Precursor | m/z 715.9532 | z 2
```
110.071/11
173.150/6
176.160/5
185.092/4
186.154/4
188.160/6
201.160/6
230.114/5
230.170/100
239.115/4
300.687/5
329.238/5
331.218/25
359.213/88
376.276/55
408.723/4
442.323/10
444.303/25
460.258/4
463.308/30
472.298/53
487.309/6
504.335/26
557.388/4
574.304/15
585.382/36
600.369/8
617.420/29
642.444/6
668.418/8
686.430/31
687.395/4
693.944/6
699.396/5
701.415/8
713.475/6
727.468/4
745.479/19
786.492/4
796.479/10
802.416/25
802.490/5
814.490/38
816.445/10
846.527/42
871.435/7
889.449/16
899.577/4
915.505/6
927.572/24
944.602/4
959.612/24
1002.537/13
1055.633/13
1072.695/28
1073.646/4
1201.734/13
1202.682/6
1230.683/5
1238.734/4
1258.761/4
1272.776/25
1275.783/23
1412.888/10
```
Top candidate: (+229.16)-EILTQLQK(+229.16)
Conf.: almost certain
Error: +0.6 ppm
Backbone bonds with an ion: 7 of 7
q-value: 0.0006
Source protein: Rho GTPase-activating protein 29 (ARHGAP29, A0A8I3RYP8)
Location: 431-438
Protein's organism: Canis lupus
Measured neutral mass: 1429.892 Da
Order not shown by the fragments: none
Marked peaks: 376.276 is y1, 504.335 is y2, 617.420 is y3, 745.479 is y4, 846.527 is y5, 959.612 is y6, 1072.695 is y7, 359.213 is b1, 472.298 is b2, 585.382 is b3, 686.430 is b4, 814.490 is b5, 927.572 is b6, 1055.633 is b7, 487.309 is y2-NH3, 727.468 is y4-H2O, 668.418 is b4-H2O, 796.479 is b5-H2O, 331.218 is a1, 444.303 is a2, 557.388 is a3, 786.492 is a5, 899.577 is a6, 230.114 is int TQ, 230.170 is tag ion

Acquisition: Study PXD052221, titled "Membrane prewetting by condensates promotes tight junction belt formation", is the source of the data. Taxonomy: Canis lupus familiaris. Sample conditions: strain: MDCK-II. Proteolysis: trypsin. Instrument of acquisition: Orbitrap Fusion Lumos.